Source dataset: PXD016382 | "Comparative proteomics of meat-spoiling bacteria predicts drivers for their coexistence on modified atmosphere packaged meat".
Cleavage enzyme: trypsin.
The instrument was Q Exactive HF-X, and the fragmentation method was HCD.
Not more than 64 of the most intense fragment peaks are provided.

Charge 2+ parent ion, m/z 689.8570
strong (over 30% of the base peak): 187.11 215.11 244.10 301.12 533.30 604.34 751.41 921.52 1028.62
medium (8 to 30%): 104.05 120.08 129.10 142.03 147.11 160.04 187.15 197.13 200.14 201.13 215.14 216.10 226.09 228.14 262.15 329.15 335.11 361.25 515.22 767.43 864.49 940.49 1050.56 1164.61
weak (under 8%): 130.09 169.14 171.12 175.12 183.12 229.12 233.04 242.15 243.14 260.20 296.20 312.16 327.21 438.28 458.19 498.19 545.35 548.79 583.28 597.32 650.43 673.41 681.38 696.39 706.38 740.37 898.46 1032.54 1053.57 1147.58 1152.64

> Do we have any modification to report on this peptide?
Negative.

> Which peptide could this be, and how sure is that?
DVNEGIFAGDTLK (0.99)

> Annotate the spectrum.
120.08 imm F; 129.10 y1-H2O; 130.09 y1-NH3; 147.11 y1; 171.12 int GI; 187.11 a2; 187.15 int TL-CO; 197.13 int TL-H2O; 215.11 b2; 215.14 int TL; 216.10 int NE-CO; 226.09 int NE-H2O; 244.10 int NE; 260.20 y2; 301.12 int NEG; 329.15 b3; 361.25 y3; 498.19 b5-NH3; 515.22 b5; 533.30 y5; 604.34 y6; 751.41 y7; 864.49 y8; 921.52 y9; 1032.54 y10-H2O; 1050.56 y10; 1147.58 y11-NH3; 1164.61 y11

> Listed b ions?
b2, b3 and b5.

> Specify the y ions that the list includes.
y1, y2, y3, y5, y6, y7, y8, y9, y10 and y11.